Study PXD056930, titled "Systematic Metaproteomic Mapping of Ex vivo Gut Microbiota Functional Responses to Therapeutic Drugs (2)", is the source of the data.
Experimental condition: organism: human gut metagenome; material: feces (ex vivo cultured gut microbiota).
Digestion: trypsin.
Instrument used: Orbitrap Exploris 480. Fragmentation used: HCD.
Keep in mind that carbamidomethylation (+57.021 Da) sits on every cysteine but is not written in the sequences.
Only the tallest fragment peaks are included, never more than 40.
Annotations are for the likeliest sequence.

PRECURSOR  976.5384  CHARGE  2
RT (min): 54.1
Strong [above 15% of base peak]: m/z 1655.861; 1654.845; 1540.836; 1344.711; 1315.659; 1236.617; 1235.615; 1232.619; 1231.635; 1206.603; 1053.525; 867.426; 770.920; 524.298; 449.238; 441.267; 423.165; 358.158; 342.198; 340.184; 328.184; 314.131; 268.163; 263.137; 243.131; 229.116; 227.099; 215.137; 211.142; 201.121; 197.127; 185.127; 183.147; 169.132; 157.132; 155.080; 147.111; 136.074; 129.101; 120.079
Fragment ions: 449.238 is y4 | 1315.659 is y12 | 1654.845 is y15 +PLE | 185.127 is b2 +LA | 157.132 is a2 | 120.079 is imm(F) | 136.074 is imm(Y) | 1655.861 is y15 isotope
Proposed sequence: LAIPLEPGFVHTVEPGIY (confidence 0.55) / LDVIPADRTWRSSPLPK isolated at M+1 (confidence 0.15) / anything else (confidence 0.30)
The fragments do not clearly separate these candidates.
Observed mass: 1951.062 Da